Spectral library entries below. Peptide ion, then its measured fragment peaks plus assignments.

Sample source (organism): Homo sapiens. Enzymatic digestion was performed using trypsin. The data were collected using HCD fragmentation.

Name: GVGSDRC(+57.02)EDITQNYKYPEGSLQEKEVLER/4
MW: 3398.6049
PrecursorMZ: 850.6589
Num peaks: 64
129.1023 13 a(2)
136.0759 3 Y immonium
157.0973 2 b(2)
175.1192 12 y(1)
199.1078 1
227.1031 1
230.1139 2
240.1348 2
270.1453 4
284.1245 1 internal PEG
290.1460 2
292.1654 2
317.2182 2
355.1976 2
362.1386 3
396.1337 4
417.2462 2 y(3)
433.1751 2
435.1547 3
502.2331 2
506.2275 1
516.2126 1
516.3140 4 y(4)
518.2159 1
534.2238 3
554.2186 6
582.2128 9
617.2598 3
635.2719 4
644.3517 1 y(11)²⁺
644.8503 2 y(11)²⁺ iso1
645.3573 6 y(5)
716.3268 2
734.3387 2
737.3845 1
748.8903 1 y(13)-NH3²⁺
757.3971 8 y(13)²⁺
760.3713 4
770.3709 1
773.4510 4 y(6)
787.3951 100
806.4002 1
820.2900 2
832.4079 2
833.3901 5
836.3702 2
838.9300 3 y(14)²⁺
839.4313 4 y(14)²⁺ iso1
861.3490 2 b(8)
902.4950 6 y(7)
902.9722 1 y(15)²⁺
943.9207 2 b(16)²⁺
976.3792 7 b(9)
1030.5502 3 y(8)
1089.4648 4 b(10)
1190.5110 2 b(11)
1287.6954 1 y(11)
1288.6901 2 y(11) iso1
1318.5740 1 b(12)
1319.5690 2 b(12) iso1
1432.6119 2 b(13)
1433.6147 2 b(13) iso1
1513.7917 4 y(13)
1567.6864 1
Confidence in the match: confident